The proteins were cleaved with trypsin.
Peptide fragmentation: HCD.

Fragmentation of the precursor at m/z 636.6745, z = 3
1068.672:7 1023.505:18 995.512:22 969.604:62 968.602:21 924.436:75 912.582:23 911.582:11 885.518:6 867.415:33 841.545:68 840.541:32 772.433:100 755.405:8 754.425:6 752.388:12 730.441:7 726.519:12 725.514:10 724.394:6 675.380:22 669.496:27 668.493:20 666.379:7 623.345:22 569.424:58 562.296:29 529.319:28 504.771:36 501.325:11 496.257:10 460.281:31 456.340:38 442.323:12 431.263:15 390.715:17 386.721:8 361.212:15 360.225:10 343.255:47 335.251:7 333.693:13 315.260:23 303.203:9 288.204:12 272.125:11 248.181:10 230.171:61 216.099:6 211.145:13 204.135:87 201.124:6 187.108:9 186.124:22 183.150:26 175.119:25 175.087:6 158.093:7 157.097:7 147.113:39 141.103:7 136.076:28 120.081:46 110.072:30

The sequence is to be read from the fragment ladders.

Since the precursor at m/z 636.6745 has charge 3+, its neutral mass is 1907.002 Da.

Reading from the C-terminal end, the y series starts at water plus a proton (19.018):
y1 175.119: +156.101 = R
y 562.296: +387.177 = unidentified residues
y 675.380: +113.084 = L/I
y 772.433: +97.053 = P
y 885.518: +113.085 = L/I
Mass difference, last y ion to MH+: 1022.49 = unidentified residues

Starting from a proton (1.007), the b series reads from the N-terminus:
b1 361.212: +360.205 = M with the terminal +229.16
b2 460.281: +99.069 = V
b3 623.345: +163.064 = Y
b4 752.388: +129.043 = E
b5 867.415: +115.027 = D
b6 924.436: +57.021 = G
b7 1023.505: +99.069 = V

Partial sequence: (+229.16)-MVYEDGVLPL(387.177 Da)R. Mass does not tell L from I, so L stands for either.

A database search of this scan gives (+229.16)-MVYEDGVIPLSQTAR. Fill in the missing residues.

- SQTA: calculated 387.175, observed 387.177
Whole peptide: calculated 1907.003 Da, measured 1907.002.

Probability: 99%
Interpreted peaks: 136.076 imm(Y); 158.093 y1-NH3; 175.119 y1; 230.171 cleaved tag; 272.125 DGV internal; 361.212 b1; 386.721 y7^2; 460.281 b2; 562.296 y5; 623.345 b3; 675.380 y6; 724.394 a4; 752.388 b4; 754.425 y7-H2O; 755.405 y7-NH3; 772.433 y7; 867.415 b5; 885.518 y8; 924.436 b6; 995.512 a7; 1023.505 b7